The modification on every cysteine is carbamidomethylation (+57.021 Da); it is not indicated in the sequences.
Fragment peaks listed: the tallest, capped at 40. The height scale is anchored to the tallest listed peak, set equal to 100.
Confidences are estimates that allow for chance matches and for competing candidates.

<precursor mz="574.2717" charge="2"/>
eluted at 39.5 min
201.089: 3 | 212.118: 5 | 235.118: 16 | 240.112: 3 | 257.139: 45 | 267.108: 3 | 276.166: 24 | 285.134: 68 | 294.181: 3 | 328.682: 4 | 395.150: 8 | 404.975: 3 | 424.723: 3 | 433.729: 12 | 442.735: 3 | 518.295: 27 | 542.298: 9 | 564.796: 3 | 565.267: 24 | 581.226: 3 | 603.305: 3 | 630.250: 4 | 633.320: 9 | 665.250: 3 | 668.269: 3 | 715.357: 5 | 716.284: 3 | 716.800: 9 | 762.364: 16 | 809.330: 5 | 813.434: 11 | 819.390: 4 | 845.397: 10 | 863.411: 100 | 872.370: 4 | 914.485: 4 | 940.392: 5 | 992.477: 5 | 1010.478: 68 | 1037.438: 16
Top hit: HFTEDIQ[Deamidated]TR 99%
Modified residues: deamidation on Q7
Elemental formula: C49H74N14O18
Share of listed intensity explained: 73%
Order taken from the database: I6-Q7, T8-R9
What each peak is:
276.17 → y2
518.30 → y4
633.32 → y5
762.36 → y6
863.41 → y7
1010.48 → y8
285.13 → b2
630.25 → b5
872.37 → b7
845.40 → y7-H2O
992.48 → y8-H2O
257.14 → a2
565.27 → parent-H2O++

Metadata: Species sampled: Homo sapiens. Sample conditions: run type: fraction series; material: cell lysate tryptic digest; method: 2D SCX-RP UHPLC-MS/MS, long gradients; fraction: SCX 50 mM salt step. The digestion used trypsin. Fragment ions were generated by HCD.